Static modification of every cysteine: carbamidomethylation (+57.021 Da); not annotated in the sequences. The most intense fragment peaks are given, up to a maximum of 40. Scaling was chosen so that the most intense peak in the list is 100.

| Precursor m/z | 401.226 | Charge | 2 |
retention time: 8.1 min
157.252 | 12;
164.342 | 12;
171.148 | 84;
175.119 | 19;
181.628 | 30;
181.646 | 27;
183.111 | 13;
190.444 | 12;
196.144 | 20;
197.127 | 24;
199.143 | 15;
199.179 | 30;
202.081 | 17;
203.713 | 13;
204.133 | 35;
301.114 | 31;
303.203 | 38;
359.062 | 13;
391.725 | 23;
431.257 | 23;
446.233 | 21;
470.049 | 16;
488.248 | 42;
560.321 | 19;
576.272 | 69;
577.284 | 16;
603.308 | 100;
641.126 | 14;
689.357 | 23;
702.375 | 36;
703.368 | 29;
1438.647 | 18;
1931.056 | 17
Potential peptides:
- VVGDGAVGK (very strong)
Modified residues: none
Molecular formula: C34H60N10O12
Matched intensity: 40%
Bonds covered: 5 of 8
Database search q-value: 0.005
Measured neutral mass: 800.437 Da
Termini: one end was not made by the enzyme
Order not shown by the fragments: G3-D4, G5-A6, G8-K9
Peak assignments: {"204.133": "y2+", "303.203": "y3+", "431.257": "y5+", "603.308": "y7+", "702.375": "y8+", "199.143": "b2+", "171.148": "a2+", "301.114": "internal GDGA"}

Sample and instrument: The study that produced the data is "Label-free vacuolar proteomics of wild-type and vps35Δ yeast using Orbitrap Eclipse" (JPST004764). organism=Saccharomyces cerevisiae. The study asks which proteins, especially retromer cargoes, accumulate in the vacuole when the retromer subunit Vps35 is missing. Vacuoles were isolated from wild-type and vps35 deletion budding yeast grown to stationary phase and compared by label-free proteomics. The sample: strain: BY4741; material: isolated vacuoles; genotype: wild type; time: stationary phase. Enzyme: trypsin. Instrument: Orbitrap Eclipse (fragmentation by HCD).